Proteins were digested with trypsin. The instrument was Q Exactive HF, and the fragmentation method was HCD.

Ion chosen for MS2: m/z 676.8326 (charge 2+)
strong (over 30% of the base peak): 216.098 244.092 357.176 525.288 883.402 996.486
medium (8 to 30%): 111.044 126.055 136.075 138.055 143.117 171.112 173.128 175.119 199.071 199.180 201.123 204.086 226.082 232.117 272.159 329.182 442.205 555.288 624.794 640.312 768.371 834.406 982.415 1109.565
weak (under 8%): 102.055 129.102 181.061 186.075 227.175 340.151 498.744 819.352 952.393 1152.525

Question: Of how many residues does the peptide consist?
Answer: Number of residues: 11.

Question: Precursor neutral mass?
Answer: 1351.651 Da, the result of (m/z minus 1.00728) times 2.

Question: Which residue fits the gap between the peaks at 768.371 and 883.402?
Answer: Subtraction gives 115.031, which matches the residue mass of aspartate (D) (115.027).

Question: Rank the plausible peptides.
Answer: NELIDQDHNVR
Chance of being right: 0.99

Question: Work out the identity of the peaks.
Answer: 175.119 -> y1+, 525.288 -> y4+, 640.312 -> y5+, 768.371 -> y6+, 883.402 -> y7+, 442.205 -> y7++, 996.486 -> y8+, 498.744 -> y8++, 1109.565 -> y9+, 555.288 -> y9++, 244.092 -> b2+, 357.176 -> b3+, 226.082 -> b2-H2O+, 340.151 -> b3-NH3+, 216.098 -> a2+, 329.182 -> a3+, 199.180 -> internal LI-CO, 227.175 -> internal LI, 102.055 -> immonium E

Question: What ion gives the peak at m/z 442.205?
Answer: That peak, m/z 442.205, is y7++: the last 7 residues (DQDHNVR), charge 2+.

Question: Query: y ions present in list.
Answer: y1, y4, y5, y6, y7, y8 and y9.

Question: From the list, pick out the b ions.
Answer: b2 and b3.

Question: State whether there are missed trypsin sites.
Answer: Missed cleavages: none.